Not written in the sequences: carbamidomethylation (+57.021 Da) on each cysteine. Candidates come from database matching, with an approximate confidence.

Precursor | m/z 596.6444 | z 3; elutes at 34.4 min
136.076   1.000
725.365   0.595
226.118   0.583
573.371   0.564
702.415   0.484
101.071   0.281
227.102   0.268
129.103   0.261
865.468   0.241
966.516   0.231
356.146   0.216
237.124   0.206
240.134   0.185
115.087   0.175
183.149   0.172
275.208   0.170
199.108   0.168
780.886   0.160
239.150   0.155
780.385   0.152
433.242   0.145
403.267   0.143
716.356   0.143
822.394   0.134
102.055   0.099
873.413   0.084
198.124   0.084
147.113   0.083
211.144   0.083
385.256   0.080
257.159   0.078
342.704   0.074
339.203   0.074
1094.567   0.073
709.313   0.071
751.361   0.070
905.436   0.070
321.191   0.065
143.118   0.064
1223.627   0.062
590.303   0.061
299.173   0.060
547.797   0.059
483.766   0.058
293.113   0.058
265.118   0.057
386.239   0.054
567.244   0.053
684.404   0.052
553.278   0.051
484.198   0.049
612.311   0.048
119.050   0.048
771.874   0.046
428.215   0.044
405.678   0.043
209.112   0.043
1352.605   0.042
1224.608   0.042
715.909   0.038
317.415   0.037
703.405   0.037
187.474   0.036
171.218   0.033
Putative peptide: LPQPEEGATYEGIQKK (prob. 0.50); or IPQPEEGATYEGIQKK (prob. 0.50)
Leucine and isoleucine cannot be told apart here.
Fragment matches (top candidate): 101.07 = imm(Q); 102.06 = imm(E); 129.10 = y1-H2O; 136.08 = imm(Y); 147.11 = y1; 183.15 = a2; 198.12 = PQ-CO internal; 199.11 = PE-CO internal; 211.14 = b2; 226.12 = PQ internal; 227.10 = PE internal; 237.12 = TY-CO internal; 257.16 = QK internal; 265.12 = TY internal; 275.21 = y2; 293.11 = YE internal; 299.17 = GIQ internal; 321.19 = b3-H2O; 339.20 = b3; 342.70 = y6-H2O(2+); 356.15 = PEE internal; 385.26 = y3-H2O; 386.24 = y3-NH3; 403.27 = y3; 428.22 = EGIQ internal; 433.24 = y7(2+); 483.77 = y8(2+); 547.80 = y10(2+); 573.37 = y5; 612.31 = y11(2+); 684.40 = y6-H2O; 702.42 = y6; 716.36 = y13-H2O(2+); 725.37 = y13(2+); 751.36 = b7; 780.39 = y14-H2O(2+); 780.89 = y14-NH3(2+); 822.39 = b8; 905.44 = b9-H2O; 966.52 = y8; 1223.63 = y11

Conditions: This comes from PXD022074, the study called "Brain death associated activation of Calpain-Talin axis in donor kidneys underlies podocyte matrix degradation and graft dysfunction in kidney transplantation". The sample is from Homo sapiens. Biopsies homogenised in RIPA with inhibitors; pools of five per outcome separated by SDS-PAGE, lanes cut into horizontal slices, in-gel reduction, alkylation and trypsin digestion; nano-UHPLC-MS/MS on Q Exactive HF, label-free. The sample: run type: fraction series; material: kidney cortex biopsy, pooled; fraction: gel slice 07. Peptides were produced with trypsin as the protease. The spectra were recorded on Q Exactive HF.